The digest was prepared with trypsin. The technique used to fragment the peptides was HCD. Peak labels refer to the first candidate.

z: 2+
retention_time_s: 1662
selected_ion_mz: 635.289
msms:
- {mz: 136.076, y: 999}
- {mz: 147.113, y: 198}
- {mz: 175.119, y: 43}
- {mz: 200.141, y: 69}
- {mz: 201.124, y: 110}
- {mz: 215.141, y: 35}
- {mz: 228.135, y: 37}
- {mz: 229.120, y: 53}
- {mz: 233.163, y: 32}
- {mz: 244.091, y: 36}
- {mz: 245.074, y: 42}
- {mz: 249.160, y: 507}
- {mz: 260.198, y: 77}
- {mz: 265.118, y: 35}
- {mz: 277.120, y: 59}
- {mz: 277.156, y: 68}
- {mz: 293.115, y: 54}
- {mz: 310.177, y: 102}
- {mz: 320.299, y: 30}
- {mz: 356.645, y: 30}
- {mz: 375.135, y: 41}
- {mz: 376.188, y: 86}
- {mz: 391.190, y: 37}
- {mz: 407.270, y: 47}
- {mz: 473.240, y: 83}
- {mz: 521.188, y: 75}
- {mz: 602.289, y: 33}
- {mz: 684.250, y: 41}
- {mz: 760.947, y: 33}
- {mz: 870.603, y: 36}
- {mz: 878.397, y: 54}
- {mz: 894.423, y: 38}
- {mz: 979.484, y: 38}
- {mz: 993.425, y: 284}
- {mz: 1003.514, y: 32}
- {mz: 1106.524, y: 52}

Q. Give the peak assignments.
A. y1 = 147.113, y2 = 310.177, y3 = 473.240, y4 = 602.289, y6 = 878.397, y7 = 993.425, y8 = 1106.524, b2 = 277.156, a2 = 249.160, int(ID-CO) = 201.124, int(ID) = 229.120, int(EY-CO) = 265.118, int(EF) = 277.120, int(EY) = 293.115, int(DEFE) = 521.188, Imm-Y = 136.076

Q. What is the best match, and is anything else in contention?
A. YIDEFEYYK
Est. probability: 99%
Next best: -

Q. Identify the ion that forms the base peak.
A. That's Imm-Y at m/z 136.076, in other words the immonium ion of tyrosine.

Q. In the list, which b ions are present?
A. b2.

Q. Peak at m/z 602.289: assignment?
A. m/z 602.289 corresponds to y4, i.e. the last 4 residues (EYYK), charge 1+.

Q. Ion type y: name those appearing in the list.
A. y1, y2, y3, y4, y6, y7 and y8.